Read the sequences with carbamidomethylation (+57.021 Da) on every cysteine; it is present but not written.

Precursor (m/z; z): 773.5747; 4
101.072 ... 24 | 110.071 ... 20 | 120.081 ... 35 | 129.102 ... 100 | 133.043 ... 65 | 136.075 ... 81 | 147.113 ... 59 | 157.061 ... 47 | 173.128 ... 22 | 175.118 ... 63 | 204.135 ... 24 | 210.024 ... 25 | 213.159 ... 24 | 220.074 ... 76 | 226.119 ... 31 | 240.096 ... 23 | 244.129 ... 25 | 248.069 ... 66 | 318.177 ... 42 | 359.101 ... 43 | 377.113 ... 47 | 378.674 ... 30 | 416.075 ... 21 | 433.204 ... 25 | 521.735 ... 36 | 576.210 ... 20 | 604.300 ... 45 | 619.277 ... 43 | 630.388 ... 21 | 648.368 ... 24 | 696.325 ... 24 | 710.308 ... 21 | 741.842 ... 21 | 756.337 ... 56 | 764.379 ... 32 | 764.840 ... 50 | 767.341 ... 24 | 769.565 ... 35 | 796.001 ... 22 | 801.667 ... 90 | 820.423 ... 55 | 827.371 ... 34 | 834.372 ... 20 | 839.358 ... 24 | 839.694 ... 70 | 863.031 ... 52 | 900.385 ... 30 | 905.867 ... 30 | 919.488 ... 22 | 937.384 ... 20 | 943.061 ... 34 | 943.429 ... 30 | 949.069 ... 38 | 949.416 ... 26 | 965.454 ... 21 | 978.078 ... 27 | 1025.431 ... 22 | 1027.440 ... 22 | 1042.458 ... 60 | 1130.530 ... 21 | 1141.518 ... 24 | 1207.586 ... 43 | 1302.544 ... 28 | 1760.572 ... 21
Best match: CSEQALSDFDKGCSDSYVSQAHWDNGK
Estimated confidence: 99%
Molecular formula: C128H187N37O49S2 | Theoretical neutral mass: 3090.2720 Da | Explained intensity: 58% | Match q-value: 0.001 | Precursor neutral mass: 3090.270 Da
Labelled peaks:
- y1, 147.113
- y2, 204.135
- y3, 318.177
- y4, 433.204
- y5, 619.277
- y6, 756.337
- y6^2+, 378.674
- y7, 827.371
- y9, 1042.458
- y9^2+, 521.735
- y10, 1141.518
- y12^2+, 696.325
- y16^2+, 905.867
- y18^2+, 1027.440
- y21^3+, 801.667
- y22^3+, 839.358
- y23^3+, 863.031
- b2, 248.069
- b3, 377.113
- b5, 576.210
- b18^2+, 1025.431
- y1-18, 129.102
- b3-18, 359.101
- a1, 133.043
- a2, 220.074
- DK internal, 244.129
- imm. Q, 101.072
- imm. H, 110.071
- imm. F, 120.081
- imm. Y, 136.075
- y22^3+ iso1, 839.694

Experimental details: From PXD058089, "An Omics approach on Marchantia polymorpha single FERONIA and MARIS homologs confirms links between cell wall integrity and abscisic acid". Sample source (organism): Marchantia polymorpha. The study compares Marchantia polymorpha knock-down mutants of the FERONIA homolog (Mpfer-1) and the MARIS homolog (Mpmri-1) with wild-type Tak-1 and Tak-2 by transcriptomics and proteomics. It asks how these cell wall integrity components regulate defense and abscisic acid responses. Sample details: run type: fraction series; material: thallus with rhizoids; pooled conditions: Tak-1, Tak-2, Mpfer-1, Mpmri-1; extract: strong cation exchange fractionation; fraction: SCX fraction 7. Peptides were generated by digestion with trypsin. The instrument in this experiment was Q Exactive Plus; ions were fragmented by HCD.